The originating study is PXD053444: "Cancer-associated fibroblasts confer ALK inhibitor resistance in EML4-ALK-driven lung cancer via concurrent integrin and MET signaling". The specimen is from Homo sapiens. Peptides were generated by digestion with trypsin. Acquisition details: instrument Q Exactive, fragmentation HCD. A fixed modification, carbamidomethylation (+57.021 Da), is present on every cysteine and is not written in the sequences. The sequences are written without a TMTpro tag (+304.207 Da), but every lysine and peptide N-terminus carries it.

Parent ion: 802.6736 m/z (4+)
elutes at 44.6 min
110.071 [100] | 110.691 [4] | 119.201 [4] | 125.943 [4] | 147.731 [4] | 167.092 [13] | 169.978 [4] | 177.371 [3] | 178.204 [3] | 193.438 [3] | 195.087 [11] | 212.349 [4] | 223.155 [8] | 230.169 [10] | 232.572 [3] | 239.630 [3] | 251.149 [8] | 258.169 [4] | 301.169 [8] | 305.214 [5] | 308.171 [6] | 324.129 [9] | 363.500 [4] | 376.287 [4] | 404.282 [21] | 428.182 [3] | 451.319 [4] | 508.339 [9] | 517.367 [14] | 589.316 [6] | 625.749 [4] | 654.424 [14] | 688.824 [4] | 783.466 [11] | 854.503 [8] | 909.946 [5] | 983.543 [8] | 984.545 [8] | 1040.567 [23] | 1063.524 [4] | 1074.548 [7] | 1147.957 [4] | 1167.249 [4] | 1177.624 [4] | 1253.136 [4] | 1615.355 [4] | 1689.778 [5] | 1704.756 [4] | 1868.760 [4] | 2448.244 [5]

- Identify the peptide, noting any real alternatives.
  VLHEAEGHIVTCETNTGEVYRGK
Est. probability: 99%

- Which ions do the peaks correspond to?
  y1+ (451.319), y2+ (508.339), y13++ (909.946), b1+ (404.282), b2+ (517.367), b3+ (654.424), b4+ (783.466), b5+ (854.503), b6+ (983.543), b7+ (1040.567), b8+ (1177.624), b8++ (589.316), a1+ (376.287), GH-CO internal (167.092), GH internal (195.087), LH-CO internal (223.155), LH internal (251.149), GHI internal (308.171), EGH internal (324.129), imm(H) (110.071), whole tag (305.214), b6+ isotope (984.545)

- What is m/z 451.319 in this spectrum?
  m/z 451.319 is y1+: the last residue (K), charge 1+.

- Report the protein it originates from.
  Small nuclear ribonucleoprotein Sm D3 (SNRPD3, P62318), residues 9 to 31.

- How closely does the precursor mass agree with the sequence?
  Calculated m/z: 802.6733; error: +0.4 ppm.

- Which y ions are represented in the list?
  y1, y2 and y13.